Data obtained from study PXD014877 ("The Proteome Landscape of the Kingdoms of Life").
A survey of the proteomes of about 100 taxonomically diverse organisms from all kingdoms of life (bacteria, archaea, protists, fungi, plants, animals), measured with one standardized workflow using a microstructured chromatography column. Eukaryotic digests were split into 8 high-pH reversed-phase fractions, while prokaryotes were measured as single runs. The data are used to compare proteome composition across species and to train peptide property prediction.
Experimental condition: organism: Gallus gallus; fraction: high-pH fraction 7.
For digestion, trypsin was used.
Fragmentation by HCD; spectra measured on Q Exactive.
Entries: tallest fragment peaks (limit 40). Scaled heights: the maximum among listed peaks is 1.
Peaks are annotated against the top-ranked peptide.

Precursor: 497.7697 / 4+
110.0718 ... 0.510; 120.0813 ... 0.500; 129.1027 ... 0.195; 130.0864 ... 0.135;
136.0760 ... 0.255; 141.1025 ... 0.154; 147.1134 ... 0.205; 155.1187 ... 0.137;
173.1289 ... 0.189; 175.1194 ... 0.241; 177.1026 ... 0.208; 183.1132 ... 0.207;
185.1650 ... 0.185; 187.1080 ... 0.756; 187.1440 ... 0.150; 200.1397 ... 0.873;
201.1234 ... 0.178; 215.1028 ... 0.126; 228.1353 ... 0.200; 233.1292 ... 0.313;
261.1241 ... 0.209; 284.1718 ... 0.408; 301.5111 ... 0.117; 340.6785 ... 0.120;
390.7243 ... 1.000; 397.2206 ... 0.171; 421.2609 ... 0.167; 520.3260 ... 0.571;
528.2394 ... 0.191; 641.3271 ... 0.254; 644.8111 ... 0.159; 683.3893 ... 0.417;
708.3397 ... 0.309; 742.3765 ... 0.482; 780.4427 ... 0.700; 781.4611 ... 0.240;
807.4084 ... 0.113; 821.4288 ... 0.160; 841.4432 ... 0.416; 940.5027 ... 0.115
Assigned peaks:
147.1134: y1+ +K
284.1718: y2+ +H
528.2394: y4+ +ED
641.3271: y5+ +L
742.3765: y6+ +T
841.4432: y7+ +V
940.5027: y8+ +V
228.1353: b2+ +NL
807.4084: b7+
129.1027: y1-H2O+
130.0864: y1-NH3+
200.1397: a2+
110.0718: immonium H
Candidates, best first: {"NLLSQHNQLVVTLEDHK": "99%"}
Mods: none
Chemical formula: C86H142N26O28
Calculated mass: 1987.0487 Da
Explained intensity: 34%
Cleavages seen: 9 of 16
Source protein: Golgi integral membrane protein 4 (GOLIM4, A0A8V0X4R6)
Protein's organism: Gallus gallus
Neutral mass: 1987.050 Da